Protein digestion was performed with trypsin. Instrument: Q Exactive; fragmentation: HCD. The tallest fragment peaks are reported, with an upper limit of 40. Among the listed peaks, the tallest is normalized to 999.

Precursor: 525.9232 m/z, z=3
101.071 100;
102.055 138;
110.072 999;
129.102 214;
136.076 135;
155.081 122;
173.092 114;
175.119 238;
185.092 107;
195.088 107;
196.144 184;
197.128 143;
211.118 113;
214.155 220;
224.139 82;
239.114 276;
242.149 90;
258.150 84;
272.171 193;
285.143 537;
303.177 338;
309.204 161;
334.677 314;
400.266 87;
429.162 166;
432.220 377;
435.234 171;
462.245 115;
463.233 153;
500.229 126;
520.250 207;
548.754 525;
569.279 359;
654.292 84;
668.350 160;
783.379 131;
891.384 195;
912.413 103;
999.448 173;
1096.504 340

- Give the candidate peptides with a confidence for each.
  QLTHPSEDVHEQR
Conf.: confident, 99%

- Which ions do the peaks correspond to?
  a1+ (101.071) | imm E (102.055) | imm H (110.072) | y1+ (175.119) | internal PS (185.092) | internal TH-CO (211.118) | a2+ (214.155) | b2-H2O+ (224.139) | internal TH (239.114) | b2+ (242.149) | y4++ (285.143) | y2+ (303.177) | y5++ (334.677) | internal PSED (429.162) | y3+ (432.220) | b4-H2O+ (462.245) | b4-NH3+ (463.233) | y8++ (500.229) | parent-NH3+++ (520.250) | y9++ (548.754) | y4+ (569.279) | y5+ (668.350) | y6+ (783.379) | b8-NH3+ (891.384) | y7+ (912.413) | y8+ (999.448) | y9+ (1096.504)

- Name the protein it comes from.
  RE68879p (Dmel\CG17168, Q9W5Q1), residues 87 to 99.

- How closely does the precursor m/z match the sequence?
  Error in ppm: +2.6 (calculated m/z 525.9219).

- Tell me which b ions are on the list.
  b2.